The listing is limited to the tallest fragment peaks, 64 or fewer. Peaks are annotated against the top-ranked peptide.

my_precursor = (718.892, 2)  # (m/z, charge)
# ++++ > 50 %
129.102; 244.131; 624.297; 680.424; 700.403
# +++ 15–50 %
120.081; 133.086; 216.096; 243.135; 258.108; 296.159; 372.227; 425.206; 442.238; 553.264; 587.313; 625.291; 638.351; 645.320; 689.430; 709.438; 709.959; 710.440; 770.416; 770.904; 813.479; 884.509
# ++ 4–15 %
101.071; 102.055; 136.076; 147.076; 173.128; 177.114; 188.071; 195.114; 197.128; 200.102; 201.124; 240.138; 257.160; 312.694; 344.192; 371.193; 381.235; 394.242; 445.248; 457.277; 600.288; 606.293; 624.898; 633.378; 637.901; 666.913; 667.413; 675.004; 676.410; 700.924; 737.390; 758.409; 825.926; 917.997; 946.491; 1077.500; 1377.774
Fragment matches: y1+ 147.076, y2+ 244.131, y3+ 372.227, y5+ 587.313, y6+ 700.403, y7+ 813.479, y8+ 884.509, b3+ 296.159, b4+ 425.206, b5+ 553.264, b6+ 624.297, b7+ 737.390, b6-H2O+ 606.293, internal SQK 344.192, internal LEQ 371.193, internal ISQK 457.277, imm Q 101.071, imm E 102.055
Interpretation: [Gln->pyro-Glu]-QALEQAIISQKPQ
Confidence in the match: 99%
PTMs: cyclisation to pyroglutamate on the N-terminus; Formula: C63H105N17O21; Theoretical neutral mass: 1435.7671 Da; Backbone bonds with an ion: 9 of 12; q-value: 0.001; Protein match: Tyrosine-protein kinase SYK (SYK, P43405); Residues: 141-153; Organism: Homo sapiens; Measured neutral mass: 1435.769 Da

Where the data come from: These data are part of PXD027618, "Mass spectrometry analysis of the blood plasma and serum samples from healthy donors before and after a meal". organism=Homo sapiens. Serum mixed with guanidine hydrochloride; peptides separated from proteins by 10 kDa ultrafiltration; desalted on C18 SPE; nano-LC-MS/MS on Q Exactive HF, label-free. Sample conditions: material: blood serum; clinical group: healthy; extract: endogenous peptides (below 10 kDa ultrafiltrate, C18 desalted). The peptides were not produced by a protease digestion step. The spectra were recorded on Q Exactive HF.